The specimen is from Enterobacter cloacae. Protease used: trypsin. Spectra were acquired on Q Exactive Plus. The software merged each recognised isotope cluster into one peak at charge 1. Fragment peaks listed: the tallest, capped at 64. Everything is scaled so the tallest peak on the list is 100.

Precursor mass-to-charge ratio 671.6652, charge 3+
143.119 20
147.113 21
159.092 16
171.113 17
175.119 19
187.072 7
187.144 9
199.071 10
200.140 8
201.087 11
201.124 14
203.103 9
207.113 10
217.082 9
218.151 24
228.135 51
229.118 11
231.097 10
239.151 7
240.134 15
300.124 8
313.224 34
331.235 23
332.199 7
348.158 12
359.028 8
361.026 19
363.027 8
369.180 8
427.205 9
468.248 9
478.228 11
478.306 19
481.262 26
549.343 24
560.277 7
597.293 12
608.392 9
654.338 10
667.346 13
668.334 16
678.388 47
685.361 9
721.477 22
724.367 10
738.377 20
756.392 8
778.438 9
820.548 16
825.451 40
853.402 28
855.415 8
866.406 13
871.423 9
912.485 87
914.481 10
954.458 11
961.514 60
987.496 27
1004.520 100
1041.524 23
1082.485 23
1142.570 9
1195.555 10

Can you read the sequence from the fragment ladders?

The precursor sits at m/z 671.6652 with charge 3+, so the neutral mass is 2011.974 Da.

From a start of water plus a proton (19.018), the y ions read from the C-terminal end:
y1 147.113: +128.095 = K
y2 218.151: +71.038 = A
y3 331.235: +113.084 = L/I
y4 478.306: +147.071 = F
y5 549.343: +71.037 = A
y6 678.388: +129.045 = E
y7 825.451: +147.063 = F
y8 912.485: +87.034 = S
y9 1041.524: +129.039 = E
y10 1142.570: +101.046 = T
Delta mass, final y ion to intact peptide (MH+): 870.41 = a gap, left open

From the N-terminus, the b series, with one proton (1.007) as its origin:
b? 685.361: +684.354 = a gap, left open
b? 756.392: +71.031 = A
b? 871.423: +115.031 = D

Partial sequence: <684.354>ADTESFEAFLAK. Any L could be I.

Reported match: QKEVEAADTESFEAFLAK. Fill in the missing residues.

684.354 Da is QKEVEA, whose residues add up to 684.344.
Peptide mass: 2011.974 Da (calculated).

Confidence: 99%
Annotation: y1 147.113 | internal AD 187.072 | internal DT-H2O 199.071 | y2-H2O 200.140 | internal EA 201.087 | y2-NH3 201.124 | internal TE-CO 203.103 | internal DT 217.082 | y2 218.151 | internal EV 229.118 | internal TE 231.097 | b2-H2O 239.151 | b2-NH3 240.134 | y3-H2O 313.224 | y3 331.235 | internal AFL 332.199 | internal FEA 348.158 | b3-NH3 369.180 | b8-H2O++ 427.205 | b4-NH3 468.248 | b9-NH3++ 478.228 | y4 478.306 | y5 549.343 | b5-NH3 597.293 | b6-H2O 667.346 | b6-NH3 668.334 | y6 678.388 | b6 685.361 | b7-H2O 738.377 | b7 756.392 | y7 825.451 | b8-H2O 853.402 | b8 871.423 | y8 912.485 | b9-H2O 954.458 | y9 1041.524 | y10 1142.570